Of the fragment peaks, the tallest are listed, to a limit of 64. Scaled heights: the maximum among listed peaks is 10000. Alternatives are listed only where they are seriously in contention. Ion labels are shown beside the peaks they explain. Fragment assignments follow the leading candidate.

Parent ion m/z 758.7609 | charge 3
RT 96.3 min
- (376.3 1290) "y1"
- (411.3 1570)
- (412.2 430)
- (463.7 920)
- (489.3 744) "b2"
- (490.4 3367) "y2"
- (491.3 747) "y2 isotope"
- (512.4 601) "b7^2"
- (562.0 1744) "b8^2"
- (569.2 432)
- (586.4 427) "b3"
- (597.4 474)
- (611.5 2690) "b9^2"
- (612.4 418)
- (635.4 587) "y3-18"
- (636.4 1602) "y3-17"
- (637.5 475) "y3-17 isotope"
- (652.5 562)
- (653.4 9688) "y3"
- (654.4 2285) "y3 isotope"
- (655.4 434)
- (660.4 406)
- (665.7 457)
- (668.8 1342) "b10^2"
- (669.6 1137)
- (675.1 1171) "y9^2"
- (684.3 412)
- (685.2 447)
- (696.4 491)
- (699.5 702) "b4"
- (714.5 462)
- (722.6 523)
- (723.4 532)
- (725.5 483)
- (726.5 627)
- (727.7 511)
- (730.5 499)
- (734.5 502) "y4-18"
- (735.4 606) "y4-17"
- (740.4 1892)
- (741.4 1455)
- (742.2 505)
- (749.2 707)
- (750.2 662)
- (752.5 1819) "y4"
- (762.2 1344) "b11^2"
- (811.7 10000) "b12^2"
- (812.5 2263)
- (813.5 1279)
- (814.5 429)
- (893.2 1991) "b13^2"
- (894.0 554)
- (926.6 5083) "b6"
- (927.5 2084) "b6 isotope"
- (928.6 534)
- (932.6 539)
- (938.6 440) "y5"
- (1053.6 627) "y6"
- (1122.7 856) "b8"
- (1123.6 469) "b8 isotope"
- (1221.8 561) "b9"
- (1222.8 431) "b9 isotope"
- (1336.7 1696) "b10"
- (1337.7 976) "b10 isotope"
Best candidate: [+229.1629]-VC[+57.0215]PINLPVVDWVYNK[+229.1629] (confidence 99%)
Elemental formula: C101[13C]8H170N22[15N]2O26S
Error: -1.7 ppm
Share of listed intensity explained: 72%
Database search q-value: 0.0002
Taxon: Synechococcus elongatus
Neutral mass: 2273.261 Da
Order not fixed by the main ion series: V1-C2, N5-L6

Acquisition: Sample: Synechococcus elongatus PCC 7942 = FACHB-805. Conditions of this sample: strain: PCC 7942; time: dusk; extract: insoluble pellet fraction. Peptides were generated by digestion with trypsin. Run on Orbitrap Fusion Lumos, fragmented with CID. Fragments were measured at unit resolution, so match them within 0.5 m/z.